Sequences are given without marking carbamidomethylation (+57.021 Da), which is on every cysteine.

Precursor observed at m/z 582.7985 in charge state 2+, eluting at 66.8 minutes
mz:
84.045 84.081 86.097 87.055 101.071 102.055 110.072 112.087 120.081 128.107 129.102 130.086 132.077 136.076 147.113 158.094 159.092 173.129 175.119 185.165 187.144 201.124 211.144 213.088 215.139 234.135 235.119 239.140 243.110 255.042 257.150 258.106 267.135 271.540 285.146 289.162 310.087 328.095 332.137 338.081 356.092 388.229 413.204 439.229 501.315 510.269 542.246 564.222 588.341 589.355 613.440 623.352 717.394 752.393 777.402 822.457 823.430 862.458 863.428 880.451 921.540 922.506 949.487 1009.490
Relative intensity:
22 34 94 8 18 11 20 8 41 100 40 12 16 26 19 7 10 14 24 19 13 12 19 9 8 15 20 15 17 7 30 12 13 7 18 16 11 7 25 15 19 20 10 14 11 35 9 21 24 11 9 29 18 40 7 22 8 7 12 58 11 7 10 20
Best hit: (ac)-LEQEIATYR
Match confidence: 85%
Other contenders: none
Modified residues: acetylation on the N-terminus
Formula: C51H81N13O18
Calculated mass: 1163.5823 Da
Intensity explained: 48%
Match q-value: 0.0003
Order not fixed by the main ion series: T7-Y8
Explained peaks:
- 175.119: y1
- 439.229: y3
- 510.269: y4
- 623.352: y5
- 752.393: y6
- 880.451: y7
- 1009.490: y8
- 285.146: b2
- 413.204: b3
- 542.246: b4
- 158.094: y1-NH3
- 863.428: y7-NH3
- 267.135: b2-H2O
- 128.107: a1
- 257.150: a2
- 258.106: int. EQ
- 84.045: Imm-E-H2O
- 86.097: Imm-L/I
- 101.071: Imm-Q
- 102.055: Imm-E
- 112.087: Imm-R-NH3
- 136.076: Imm-Y

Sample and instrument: This sample is of Homo sapiens origin. Experimental condition: material: wound fluid; clinical group: fingertip amputation wound; treatment: silicone finger cap. The protease here was trypsin. Recorded on Q Exactive HF.